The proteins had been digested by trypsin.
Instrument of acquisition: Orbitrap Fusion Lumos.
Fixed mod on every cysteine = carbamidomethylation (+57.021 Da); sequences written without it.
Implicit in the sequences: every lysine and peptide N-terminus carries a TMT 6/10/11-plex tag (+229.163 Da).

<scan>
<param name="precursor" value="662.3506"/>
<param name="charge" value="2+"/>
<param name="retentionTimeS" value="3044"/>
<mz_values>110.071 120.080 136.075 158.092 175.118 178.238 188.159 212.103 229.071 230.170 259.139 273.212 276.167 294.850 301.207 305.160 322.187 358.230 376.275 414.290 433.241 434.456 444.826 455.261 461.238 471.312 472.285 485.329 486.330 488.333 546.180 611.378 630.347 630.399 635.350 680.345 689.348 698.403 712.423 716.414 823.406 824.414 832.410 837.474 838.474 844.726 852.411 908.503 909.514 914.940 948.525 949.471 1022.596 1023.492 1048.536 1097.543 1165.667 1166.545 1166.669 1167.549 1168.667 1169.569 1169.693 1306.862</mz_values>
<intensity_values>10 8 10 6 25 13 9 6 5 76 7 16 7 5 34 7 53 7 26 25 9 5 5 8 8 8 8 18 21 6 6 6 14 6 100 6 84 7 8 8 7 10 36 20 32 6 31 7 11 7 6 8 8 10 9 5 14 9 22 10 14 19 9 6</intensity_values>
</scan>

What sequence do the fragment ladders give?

Precursor: m/z 662.3506; charge: 2+; neutral mass: 1322.687 Da.

y ladder (C-terminus first), start = water + proton (19.018):
y1 175.118: +156.100 = R
y2 276.167: +101.049 = T
y4 472.285: +196.118 = possibly P + V (order not shown)
y5 635.350: +163.065 = Y
y 1023.492: +388.142 = a gap that this step does not resolve
From the final y ion to the whole peptide (MH+): 300.20 = A with the terminal +229.16

The b-ion series, read from the N-terminus, with a start of 1.007 (one proton):
b1 301.207: +300.200 = A with the terminal +229.16
b2 461.238: +160.031 = C(+57.02)
b4 689.348: +228.110 = possibly D + L/I, or E + V, or M + P (order not shown)
b5 852.411: +163.063 = Y
b6 949.471: +97.060 = P
b7 1048.536: +99.065 = V
Step from the last b ion to MH+ less water: 257.15 = possibly R + T (order not shown)

That gives AC[228.110 Da]YPVTR; these steps do not settle the rest.

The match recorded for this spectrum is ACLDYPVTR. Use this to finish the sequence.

228.110: LD, 228.111 by calculation
Total: 1322.686 Da calculated, 1322.687 Da from the precursor.

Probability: 99%
Peak labels: imm Y = 136.075; y(1)-NH3 = 158.092; y(1) = 175.118; intact tag = 230.170; y(2)-NH3 = 259.139; a(1) = 273.212; y(2) = 276.167; b(1) = 301.207; a(2) = 433.241; y(4)-NH3 = 455.261; b(2) = 461.238; y(4) = 472.285; y(5) = 635.350; b(4) = 689.348; a(5) = 824.414; b(5) = 852.411; b(6) = 949.471; y(8) = 1023.492; b(7) = 1048.536